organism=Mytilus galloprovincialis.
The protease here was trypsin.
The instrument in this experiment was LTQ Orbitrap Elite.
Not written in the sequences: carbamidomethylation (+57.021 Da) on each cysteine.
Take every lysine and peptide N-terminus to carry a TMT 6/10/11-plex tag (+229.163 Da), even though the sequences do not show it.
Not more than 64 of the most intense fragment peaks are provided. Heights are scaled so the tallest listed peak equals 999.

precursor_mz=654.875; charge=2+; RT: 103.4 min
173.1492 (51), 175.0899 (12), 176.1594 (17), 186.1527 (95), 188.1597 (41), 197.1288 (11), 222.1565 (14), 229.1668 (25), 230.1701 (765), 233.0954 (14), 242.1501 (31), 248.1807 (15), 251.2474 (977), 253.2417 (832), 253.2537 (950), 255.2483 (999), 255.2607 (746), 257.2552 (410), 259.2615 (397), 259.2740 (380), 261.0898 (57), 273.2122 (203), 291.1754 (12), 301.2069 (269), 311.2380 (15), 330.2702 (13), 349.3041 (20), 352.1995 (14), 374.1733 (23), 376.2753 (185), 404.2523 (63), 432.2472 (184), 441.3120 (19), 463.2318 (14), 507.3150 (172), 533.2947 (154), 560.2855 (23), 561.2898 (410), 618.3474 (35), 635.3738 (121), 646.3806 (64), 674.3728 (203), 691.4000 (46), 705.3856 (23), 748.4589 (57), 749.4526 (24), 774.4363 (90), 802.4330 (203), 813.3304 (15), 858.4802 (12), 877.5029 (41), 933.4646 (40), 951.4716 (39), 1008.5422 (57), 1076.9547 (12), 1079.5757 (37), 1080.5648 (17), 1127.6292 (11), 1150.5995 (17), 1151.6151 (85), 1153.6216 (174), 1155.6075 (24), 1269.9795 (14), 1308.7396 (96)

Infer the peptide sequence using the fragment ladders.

The neutral mass calculated from the precursor m/z 654.875 and charge 2+ is 1307.735 Da.

For the y series, read from the C-terminus and start from water plus a proton (19.018):
y1 376.2753: +357.2575 = K(+229.16)
y2 507.3150: +131.0397 = M
y3 635.3738: +128.0588 = Q
y4 748.4589: +113.0851 = L/I
y5 877.5029: +129.0440 = E
y6 1008.5422: +131.0393 = M
Last y ion to MH+: 300.20 = A with the terminal +229.16

Take a proton (1.007) as the start and read the b series from the N-terminus:
b1 301.2069: +300.1996 = A with the terminal +229.16
b2 432.2472: +131.0403 = M
b3 561.2898: +129.0426 = E
b4 674.3728: +113.0830 = L/I
b5 802.4330: +128.0602 = Q
b6 933.4646: +131.0316 = M
Remaining mass between the last b ion and MH+ - H2O: 357.27 = K(+229.16)

Peptide: AMELQMK | calculated mass: 1307.735 Da. The ladders do not distinguish L from I.

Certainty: secure
Fragment annotation: 230.1701 (whole tag), 561.2898 (b3), 301.2069 (b1), 273.2122 (a1), 802.4330 (b5), 674.3728 (b4), 376.2753 (y1), 432.2472 (b2), 507.3150 (y2), 533.2947 (a3), 635.3738 (y3), 1308.7396 (precursor), 774.4363 (a5), 646.3806 (a4), 404.2523 (a2), 1008.5422 (y6), 748.4589 (y4), 877.5029 (y5), 933.4646 (b6), 618.3474 (y3-NH3), 374.1733 (int MEL)